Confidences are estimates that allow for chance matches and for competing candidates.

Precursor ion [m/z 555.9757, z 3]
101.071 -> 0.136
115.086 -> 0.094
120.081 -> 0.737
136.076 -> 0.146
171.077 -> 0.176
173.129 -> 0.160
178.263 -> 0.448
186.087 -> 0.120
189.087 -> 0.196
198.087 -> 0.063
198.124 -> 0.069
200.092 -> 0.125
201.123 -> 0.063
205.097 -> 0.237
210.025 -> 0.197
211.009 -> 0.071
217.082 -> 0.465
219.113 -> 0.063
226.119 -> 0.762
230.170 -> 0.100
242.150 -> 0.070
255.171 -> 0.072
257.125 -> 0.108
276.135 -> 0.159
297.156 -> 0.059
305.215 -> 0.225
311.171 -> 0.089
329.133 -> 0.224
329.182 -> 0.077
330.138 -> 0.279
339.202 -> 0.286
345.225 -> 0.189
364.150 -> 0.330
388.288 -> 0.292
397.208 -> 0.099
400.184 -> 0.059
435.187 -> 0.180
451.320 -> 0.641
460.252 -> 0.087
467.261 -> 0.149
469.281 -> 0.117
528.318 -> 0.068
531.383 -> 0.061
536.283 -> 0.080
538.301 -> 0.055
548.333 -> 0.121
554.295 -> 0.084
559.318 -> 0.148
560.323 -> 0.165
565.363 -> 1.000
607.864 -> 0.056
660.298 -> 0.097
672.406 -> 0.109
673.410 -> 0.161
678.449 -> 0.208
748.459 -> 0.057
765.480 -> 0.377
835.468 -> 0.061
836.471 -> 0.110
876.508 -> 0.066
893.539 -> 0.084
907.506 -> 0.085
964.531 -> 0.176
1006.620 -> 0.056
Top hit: TDFAPQLQSLNK(tmtpro) (secure, 99%)
Modified residues: a TMTpro tag on K12
Elemental formula: C68[13C]7H121N17[15N]2O23
Theoretical neutral mass: 1664.9058 Da
Backbone bonds with an ion: 9 of 11
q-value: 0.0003
Species: Mus musculus
Measured neutral mass: 1664.905 Da
Peak annotations:
ion	m/z
Imm-Q	101.071
Imm-F	120.081
a2	189.087
b2	217.082
int APQ	297.156
intact tag	305.215
int LQS-18	311.171
int LQS	329.182
int PQL	339.202
b3	364.150
b4	435.187
y1	451.320
int PQLQ	467.261
y2-17	548.333
int PQLQS	554.295
y2	565.363
b6	660.298
y3	678.449
y4-17	748.459
y4	765.480
y5-17	876.508
y5	893.539
y6	1006.620

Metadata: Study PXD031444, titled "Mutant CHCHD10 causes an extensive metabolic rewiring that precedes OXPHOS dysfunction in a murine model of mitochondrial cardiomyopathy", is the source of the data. Material from Mus musculus was analysed. The sample: material: heart. Peptides were generated by digestion with trypsin. For these measurements the instrument was Orbitrap Fusion Lumos and fragmentation was done by HCD.